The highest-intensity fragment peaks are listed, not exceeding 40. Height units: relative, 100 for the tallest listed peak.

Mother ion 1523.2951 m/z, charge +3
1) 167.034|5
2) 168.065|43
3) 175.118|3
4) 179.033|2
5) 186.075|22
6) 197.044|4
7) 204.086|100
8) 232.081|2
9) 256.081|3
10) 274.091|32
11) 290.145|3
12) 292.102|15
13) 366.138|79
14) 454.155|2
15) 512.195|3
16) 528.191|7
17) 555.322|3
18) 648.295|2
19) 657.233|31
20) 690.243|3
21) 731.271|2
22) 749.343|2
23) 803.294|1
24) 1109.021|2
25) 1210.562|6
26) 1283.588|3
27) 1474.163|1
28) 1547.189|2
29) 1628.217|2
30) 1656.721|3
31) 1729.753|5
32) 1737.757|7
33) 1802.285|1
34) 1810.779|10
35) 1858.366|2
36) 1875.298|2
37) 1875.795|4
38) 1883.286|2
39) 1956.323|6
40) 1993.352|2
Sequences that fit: no confident match

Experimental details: The protease here was trypsin. Fragmentation by HCD.